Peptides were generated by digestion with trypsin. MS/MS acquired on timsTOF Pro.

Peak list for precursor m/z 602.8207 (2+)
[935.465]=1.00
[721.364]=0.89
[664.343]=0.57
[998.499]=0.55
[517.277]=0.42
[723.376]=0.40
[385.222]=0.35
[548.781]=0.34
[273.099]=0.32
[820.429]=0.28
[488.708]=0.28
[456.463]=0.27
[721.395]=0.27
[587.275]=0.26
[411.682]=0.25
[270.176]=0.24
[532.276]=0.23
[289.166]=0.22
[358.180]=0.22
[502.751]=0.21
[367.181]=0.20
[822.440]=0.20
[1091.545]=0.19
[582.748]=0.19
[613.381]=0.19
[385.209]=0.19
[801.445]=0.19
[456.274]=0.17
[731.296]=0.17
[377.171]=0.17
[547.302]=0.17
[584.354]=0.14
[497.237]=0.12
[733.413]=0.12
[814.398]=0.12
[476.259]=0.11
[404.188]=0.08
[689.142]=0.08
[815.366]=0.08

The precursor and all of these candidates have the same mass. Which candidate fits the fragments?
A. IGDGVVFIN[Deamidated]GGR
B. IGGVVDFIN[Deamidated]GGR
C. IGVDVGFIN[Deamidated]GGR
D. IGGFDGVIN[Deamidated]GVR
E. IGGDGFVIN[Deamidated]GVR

Choice C (IGVDVGFIN[Deamidated]GGR). A count of matched b and y ions gives 6 for A, 6 for B, 10 for C, 1 for D and 1 for E.

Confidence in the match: very high, 98%
What each peak is: 289.166 [y3] | 404.188 [y4] | 517.277 [y5] | 664.343 [y6] | 721.364 [y7] | 820.429 [y8] | 935.465 [y9] | 1091.545 [y11] | 385.209 [b4] | 801.445 [b8]